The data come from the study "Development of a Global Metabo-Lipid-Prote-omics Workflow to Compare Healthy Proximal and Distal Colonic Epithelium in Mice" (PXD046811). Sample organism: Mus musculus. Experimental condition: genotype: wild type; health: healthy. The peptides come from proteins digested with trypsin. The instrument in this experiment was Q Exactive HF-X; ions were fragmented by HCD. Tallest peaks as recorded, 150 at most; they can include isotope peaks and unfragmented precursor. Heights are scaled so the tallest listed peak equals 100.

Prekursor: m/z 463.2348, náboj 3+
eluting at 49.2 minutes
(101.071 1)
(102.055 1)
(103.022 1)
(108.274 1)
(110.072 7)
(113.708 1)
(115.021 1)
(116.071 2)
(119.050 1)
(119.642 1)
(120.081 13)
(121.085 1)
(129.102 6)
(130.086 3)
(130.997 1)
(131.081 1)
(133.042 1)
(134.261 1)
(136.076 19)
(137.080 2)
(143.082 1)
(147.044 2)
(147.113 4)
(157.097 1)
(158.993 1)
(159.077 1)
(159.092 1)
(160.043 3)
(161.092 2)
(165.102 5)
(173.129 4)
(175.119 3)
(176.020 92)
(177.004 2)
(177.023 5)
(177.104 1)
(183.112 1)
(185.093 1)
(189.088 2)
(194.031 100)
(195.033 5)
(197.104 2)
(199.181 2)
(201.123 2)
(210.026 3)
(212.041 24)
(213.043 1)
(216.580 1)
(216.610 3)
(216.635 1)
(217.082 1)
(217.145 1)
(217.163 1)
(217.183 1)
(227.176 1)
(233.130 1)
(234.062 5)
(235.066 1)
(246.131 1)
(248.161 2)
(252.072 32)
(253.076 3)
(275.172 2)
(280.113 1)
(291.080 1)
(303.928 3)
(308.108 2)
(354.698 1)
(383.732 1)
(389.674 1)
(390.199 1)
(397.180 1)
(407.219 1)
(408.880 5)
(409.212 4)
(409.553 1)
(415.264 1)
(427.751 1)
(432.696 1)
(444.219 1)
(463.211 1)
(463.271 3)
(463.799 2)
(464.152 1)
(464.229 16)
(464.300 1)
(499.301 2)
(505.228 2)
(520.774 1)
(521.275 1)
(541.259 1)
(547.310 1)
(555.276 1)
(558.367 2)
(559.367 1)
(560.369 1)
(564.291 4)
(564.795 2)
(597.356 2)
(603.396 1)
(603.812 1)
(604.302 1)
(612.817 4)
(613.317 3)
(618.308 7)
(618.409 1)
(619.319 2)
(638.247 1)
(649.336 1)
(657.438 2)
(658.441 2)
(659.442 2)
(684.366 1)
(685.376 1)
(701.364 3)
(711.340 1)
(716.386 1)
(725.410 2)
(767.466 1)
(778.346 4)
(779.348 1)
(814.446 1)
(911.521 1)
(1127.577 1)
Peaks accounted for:
- 102.055: imm(E)
- 110.072: imm(H)
- 116.071: y_2-NH3++
- 129.102: y_1-H2O+
- 130.086: y_1-NH3+
- 136.076: imm(Y)
- 137.080: imm(Y) isotope
- 147.113: y_1+
- 233.130: a_2+
- 248.161: y_2+
- 408.880: y_11+++
- 409.212: y_11+++ isotope
- 505.228: b_9-H2O++
- 520.774: y_9++
- 521.275: y_9++ isotope
- 547.310: y_5+
- 564.291: y_10++
- 564.795: y_10++ isotope
- 603.812: y_11-H2O++
- 604.302: y_11-NH3++
- 612.817: y_11++
- 613.317: y_11++ isotope
- 684.366: y_6+
- 685.376: y_6+ isotope
- 1127.577: y_10+
Ranking:
#1 YPSENLHDAITK [fairly confident, 90%]
Modified residues: none; Elemental formula: C61H94N16O21; Explained intensity: 16%; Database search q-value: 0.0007; Source protein: von Willebrand factor A domain-containing protein 8 (Vwa8, Q8CC88); Order not shown by the fragments: E4-L6, D8-I10